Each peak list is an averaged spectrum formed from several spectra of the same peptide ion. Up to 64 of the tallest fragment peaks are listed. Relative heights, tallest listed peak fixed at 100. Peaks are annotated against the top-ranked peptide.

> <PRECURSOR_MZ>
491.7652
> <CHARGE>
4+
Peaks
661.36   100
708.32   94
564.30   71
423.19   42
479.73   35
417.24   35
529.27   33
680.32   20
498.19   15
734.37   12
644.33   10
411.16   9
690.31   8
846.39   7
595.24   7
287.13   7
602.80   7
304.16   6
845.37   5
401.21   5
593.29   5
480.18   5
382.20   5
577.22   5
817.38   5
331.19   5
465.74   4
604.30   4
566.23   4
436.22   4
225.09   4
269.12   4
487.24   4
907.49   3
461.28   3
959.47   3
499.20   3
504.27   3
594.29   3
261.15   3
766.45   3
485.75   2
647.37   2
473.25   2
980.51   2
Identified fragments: y2 +ER at 304.16; y3 +L at 417.24; y4 +F at 564.30; y5 +P at 661.36; y5++ at 331.19; y7 +FV at 907.49; b2 +SH at 225.09; b4 +AD at 411.16; b5 +S at 498.19; b6 +P at 595.24; b7 +L at 708.32; b8 +H at 845.37; b8++ at 423.19; b9++ +L at 479.73; b10++ +V at 529.27; b11++ +F at 602.80; y2-NH3 at 287.13; y5-NH3 at 644.33; b5-H2O at 480.18; b6-H2O at 577.22; b7-H2O at 690.31; a7 at 680.32; a8 at 817.38; precursor-H2O++++ at 487.24; int FL at 261.15; int PLHL at 461.28; b5 isotope at 499.20
Sequence: SHADSPLHLVFVPFLER 99%
Modifications: none
Formula: C92H138N24O24
Intensity explained: 88%
Order taken from the database: S1-H2, A3-D4, E16-R17

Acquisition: The specimen is from Zea mays. The fragmentation method was CID.